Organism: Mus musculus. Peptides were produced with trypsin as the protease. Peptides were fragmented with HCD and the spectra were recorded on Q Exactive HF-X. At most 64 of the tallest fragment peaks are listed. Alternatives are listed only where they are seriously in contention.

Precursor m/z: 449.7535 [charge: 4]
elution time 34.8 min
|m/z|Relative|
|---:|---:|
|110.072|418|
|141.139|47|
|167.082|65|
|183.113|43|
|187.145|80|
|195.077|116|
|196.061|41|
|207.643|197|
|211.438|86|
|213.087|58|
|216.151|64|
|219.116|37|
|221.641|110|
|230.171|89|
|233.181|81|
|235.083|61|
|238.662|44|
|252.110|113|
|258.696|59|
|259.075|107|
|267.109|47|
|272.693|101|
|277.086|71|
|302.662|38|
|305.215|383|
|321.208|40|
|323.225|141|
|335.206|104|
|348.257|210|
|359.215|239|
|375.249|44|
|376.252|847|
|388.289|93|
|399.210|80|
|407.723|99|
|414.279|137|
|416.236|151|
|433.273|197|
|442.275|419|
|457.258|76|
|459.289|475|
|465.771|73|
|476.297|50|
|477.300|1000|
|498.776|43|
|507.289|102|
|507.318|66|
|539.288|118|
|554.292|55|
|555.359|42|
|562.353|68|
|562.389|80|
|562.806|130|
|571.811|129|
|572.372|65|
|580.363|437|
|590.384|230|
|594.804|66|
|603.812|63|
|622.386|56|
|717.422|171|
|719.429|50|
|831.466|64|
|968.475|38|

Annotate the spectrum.
- 580.363: y2
- 717.422: y3
- 359.215: y3^2
- 831.466: y4
- 416.236: y4^2
- 465.771: y5^2
- 539.288: y6^2
- 603.812: y7^2
- 376.252: b1
- 477.300: b2
- 590.384: b3
- 719.429: b4
- 562.353: y2-H2O
- 407.723: y4-NH3^2
- 457.258: y5-NH3^2
- 507.289: y6-CH4SO^2
- 571.811: y7-CH4SO^2
- 594.804: y7-H2O^2
- 459.289: b2-H2O
- 572.372: b3-H2O
- 348.257: a1
- 562.389: a3
- 252.110: int NH
- 259.075: int EM(+15.99)-H2O
- 267.109: int HE
- 277.086: int EM(+15.99)
- 110.072: Imm-H
- 305.215: tag ion

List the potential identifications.
#1 (+304.21)-ATLEM(+15.99)VNHEK(+304.21) (99%)

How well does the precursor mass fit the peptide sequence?
The m/z should be 449.7522 in theory, so the error is +3.0 ppm.

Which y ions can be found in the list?
y2, y3, y4, y5, y6 and y7.

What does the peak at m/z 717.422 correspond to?
The peak at m/z 717.422 belongs to y3, i.e. the last 3 residues (HEK), charge 1+.

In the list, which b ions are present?
b1, b2, b3 and b4.